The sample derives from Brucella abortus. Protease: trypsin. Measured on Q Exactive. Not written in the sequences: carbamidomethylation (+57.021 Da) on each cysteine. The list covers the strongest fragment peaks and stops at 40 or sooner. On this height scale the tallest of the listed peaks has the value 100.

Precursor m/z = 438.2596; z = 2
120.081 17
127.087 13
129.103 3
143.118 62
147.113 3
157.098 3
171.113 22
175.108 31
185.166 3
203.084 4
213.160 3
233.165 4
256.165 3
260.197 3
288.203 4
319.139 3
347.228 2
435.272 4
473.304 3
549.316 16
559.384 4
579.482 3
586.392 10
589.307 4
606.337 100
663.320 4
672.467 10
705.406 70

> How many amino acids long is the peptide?
The peptide is 8 residues long.

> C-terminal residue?
R, that is, arginine.

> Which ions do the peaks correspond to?
288.203,y(2)
435.272,y(3)
549.316,y(4)
606.337,y(5)
705.406,y(6)
171.113,b(2)
589.307,y(5)-NH3
143.118,a(2)
129.103,int. VG-CO
157.098,int. VG
185.166,int. LV-CO
213.160,int. LV
319.139,int. GNF
120.081,Imm-F

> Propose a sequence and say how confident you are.
GLVGNFLR
ID confidence: secure, 99%

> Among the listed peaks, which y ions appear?
y2, y3, y4, y5 and y6.

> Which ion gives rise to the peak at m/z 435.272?
The identity of the m/z 435.272 peak is y(3): the last 3 residues (FLR), charge 1+.